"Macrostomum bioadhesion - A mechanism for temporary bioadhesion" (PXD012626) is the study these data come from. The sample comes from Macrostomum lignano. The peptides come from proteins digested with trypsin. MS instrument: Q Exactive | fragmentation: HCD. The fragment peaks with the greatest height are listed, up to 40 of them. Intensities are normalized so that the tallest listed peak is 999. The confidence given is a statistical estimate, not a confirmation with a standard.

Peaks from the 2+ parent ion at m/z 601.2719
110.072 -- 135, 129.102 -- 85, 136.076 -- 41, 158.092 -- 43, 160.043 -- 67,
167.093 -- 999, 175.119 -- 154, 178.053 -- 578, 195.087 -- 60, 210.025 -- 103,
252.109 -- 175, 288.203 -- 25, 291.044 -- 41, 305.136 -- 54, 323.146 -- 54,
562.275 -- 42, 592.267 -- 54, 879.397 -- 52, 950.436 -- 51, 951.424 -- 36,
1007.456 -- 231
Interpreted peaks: 175.119 y1, 288.203 y2, 562.275 y4, 879.397 y7, 950.436 y8, 1007.456 y9, 195.087 b1, 252.109 b2, 323.146 b3, 158.092 y1-NH3, 305.136 b3-H2O, 167.093 a1, 592.267 precursor-H2O++, 110.072 Imm-H
Suggested sequence: (+57.02)-HGASTEC(+57.02)NLR
Conf.: 0.55
Next best: H(+57.02)GASTEC(+57.02)NLR (0.30)
The fragments leave the site open.
Precursor neutral mass: 1200.529 Da